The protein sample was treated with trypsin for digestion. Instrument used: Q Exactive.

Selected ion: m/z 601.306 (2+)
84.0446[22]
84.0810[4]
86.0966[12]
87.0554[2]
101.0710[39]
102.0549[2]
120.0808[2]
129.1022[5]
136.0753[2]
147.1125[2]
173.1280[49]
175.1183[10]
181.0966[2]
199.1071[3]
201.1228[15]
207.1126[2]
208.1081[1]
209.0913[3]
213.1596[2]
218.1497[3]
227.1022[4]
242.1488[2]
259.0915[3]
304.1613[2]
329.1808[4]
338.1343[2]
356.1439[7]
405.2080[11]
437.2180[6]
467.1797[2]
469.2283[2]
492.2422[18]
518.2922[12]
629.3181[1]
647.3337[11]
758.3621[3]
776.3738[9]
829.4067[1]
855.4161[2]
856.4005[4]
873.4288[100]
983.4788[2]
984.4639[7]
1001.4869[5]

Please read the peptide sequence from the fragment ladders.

The neutral mass is 1200.597 Da for the 2+ precursor at m/z 601.306.

The y series is read from the C-terminus and starts from water plus a proton (19.018):
y1 175.1183: +156.1005 = R
y2 304.1613: +129.0430 = E
y3 405.2080: +101.0467 = T
y4 518.2922: +113.0842 = L/I
y5 647.3337: +129.0415 = E
y6 776.3738: +129.0401 = E
y7 873.4288: +97.0550 = P
y8 1001.4869: +128.0581 = Q
How far from the last y ion to MH+? 200.12 = maybe L/I + S, or T + V; order not shown

b series, read from the N-terminus, starting from a proton (1.007):
b2 201.1228: +200.1155 = maybe L/I + S, or T + V; order not shown
b3 329.1808: +128.0580 = Q

Putting the steps together: <gap 200.1155>QPEELTER. This is not a full sequence. Mass does not tell L from I, so L stands for either.

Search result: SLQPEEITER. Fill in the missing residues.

- SL: calculated 200.116, observed 200.1155
The peptide's calculated mass is 1200.599 Da.

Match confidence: 99%
Matched peaks:
ion	m/z
y1 +R	175.1183
y2 +E	304.1613
y3 +T	405.2080
y4 +I	518.2922
y5 +E	647.3337
y6 +E	776.3738
y7 +P	873.4288
y7²⁺	437.2180
y8 +Q	1001.4869
b2 +SL	201.1228
b3 +Q	329.1808
y5-H2O	629.3181
y6-H2O	758.3621
y7-H2O	855.4161
y7-NH3	856.4005
y8-H2O	983.4788
y8-NH3	984.4639
y8-H2O²⁺	492.2422
a2	173.1280
int. PE-CO	199.1071
int. PE-H2O	209.0913
int. PE	227.1022
int. LQ	242.1488
int. EE	259.0915
int. PEE-H2O	338.1343
int. PEE	356.1439
int. PEEI	469.2283
immonium E-H2O	84.0446
immonium L/I	86.0966
immonium Q	101.0710
immonium E	102.0549